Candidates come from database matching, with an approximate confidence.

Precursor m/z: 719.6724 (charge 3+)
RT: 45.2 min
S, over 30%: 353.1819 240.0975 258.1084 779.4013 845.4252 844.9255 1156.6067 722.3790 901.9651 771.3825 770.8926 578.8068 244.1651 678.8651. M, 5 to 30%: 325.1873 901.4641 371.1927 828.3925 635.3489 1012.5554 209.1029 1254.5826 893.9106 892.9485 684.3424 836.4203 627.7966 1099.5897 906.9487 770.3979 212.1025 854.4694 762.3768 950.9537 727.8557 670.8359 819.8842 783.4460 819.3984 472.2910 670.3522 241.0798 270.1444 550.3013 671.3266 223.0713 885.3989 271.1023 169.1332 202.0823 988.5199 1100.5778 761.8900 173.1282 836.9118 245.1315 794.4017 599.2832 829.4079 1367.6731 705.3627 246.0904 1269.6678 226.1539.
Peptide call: EQLMNSSLGSGTASLRS[+79.9663]NPK (prob. 65%); EQLMNSSLGSGTAS[+79.9663]LRSNPK (prob. 30%)
Protein: Disks large homolog 4 (Dlg4, Q62108)
Peak assignments, taking the likeliest candidate:
b3-H2O 353.1819
b2-H2O 240.0975
b2 258.1084
y16-H3PO4^2 779.4013
y17-H3PO4^2+i 845.4252
y17-H3PO4^2 844.9255
y12-H3PO4 1156.6067
y15-H3PO4^2 722.3790
y18-H3PO4^2+i 901.9651
y15^2 771.3825
y12-H3PO4^2 578.8068
y2 244.1651
y14-H3PO4^2 678.8651
y18-H3PO4^2 901.4641
b3 371.1927
y16^2 828.3925
y13-H3PO4^2 635.3489
y10-H3PO4 1012.5554
y12 1254.5826
y17^2 893.9106
y13^2 684.3424
y12^2 627.7966
y11-H3PO4 1099.5897
NP internal 212.1025
y15-H2O^2 762.3768
y14^2 727.8557
y16-NH3^2 819.8842
y7-H3PO4 783.4460
y16-H2O^2 819.3984
b2-NH3 241.0798
y11-H3PO4^2 550.3013
NS internal 202.0823
LM internal 245.1315
y6 794.4017
y11^2 599.2832
y13 1367.6731
MN internal 246.0904
y2-H2O 226.1539

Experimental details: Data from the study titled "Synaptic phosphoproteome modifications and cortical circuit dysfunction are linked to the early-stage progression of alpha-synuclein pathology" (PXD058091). The sample was sourced from Mus musculus. The peptides result from digestion with trypsin. These are HCD spectra acquired on Orbitrap Fusion Lumos.